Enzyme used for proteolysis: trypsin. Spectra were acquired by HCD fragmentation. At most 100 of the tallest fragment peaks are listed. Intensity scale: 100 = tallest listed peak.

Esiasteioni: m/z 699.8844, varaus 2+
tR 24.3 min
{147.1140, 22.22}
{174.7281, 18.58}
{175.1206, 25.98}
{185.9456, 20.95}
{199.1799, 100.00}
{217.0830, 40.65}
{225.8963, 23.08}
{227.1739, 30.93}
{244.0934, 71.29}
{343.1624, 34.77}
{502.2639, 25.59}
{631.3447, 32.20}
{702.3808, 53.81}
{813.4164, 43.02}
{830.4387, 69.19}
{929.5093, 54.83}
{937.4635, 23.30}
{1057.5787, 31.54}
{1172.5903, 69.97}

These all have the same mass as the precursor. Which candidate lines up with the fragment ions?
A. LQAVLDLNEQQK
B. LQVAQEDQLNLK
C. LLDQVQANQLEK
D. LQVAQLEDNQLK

The answer is LLDQVQANQLEK, option C. Count the b and y ions that match: 1 for A, 1 for B, 8 for C and 1 for D.

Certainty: 0.99
Annotated peaks: 199.1799 -> a2, 244.0934 -> internal DQ, 1172.5903 -> y10, 830.4387 -> y7, 929.5093 -> y8, 702.3808 -> y6, 813.4164 -> y7-NH3, 343.1624 -> internal DQV, 631.3447 -> y5, 1057.5787 -> y9, 227.1739 -> b2, 147.1140 -> y1